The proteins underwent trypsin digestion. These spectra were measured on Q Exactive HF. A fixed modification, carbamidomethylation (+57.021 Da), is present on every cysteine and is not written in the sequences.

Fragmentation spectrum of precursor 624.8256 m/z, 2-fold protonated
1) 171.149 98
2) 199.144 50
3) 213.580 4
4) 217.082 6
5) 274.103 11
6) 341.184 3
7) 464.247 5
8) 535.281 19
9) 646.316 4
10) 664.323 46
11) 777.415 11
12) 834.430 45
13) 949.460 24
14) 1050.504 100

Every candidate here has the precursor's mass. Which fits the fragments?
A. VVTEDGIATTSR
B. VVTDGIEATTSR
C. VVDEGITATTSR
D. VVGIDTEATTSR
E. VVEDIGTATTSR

Selected: B, VVTDGIEATTSR. Matches among the b and y ions: 5 for A, 8 for B, 4 for C, 5 for D and 4 for E.

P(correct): 99%
Fragment annotation: 1050.504 y_10; 171.149 a_2; 199.144 b_2; 664.323 y_6; 834.430 y_8; 949.460 y_9; 535.281 y_5; 777.415 y_7; 274.103 internal TDG; 217.082 internal TD; 464.247 y_4; 646.316 y_6-H2O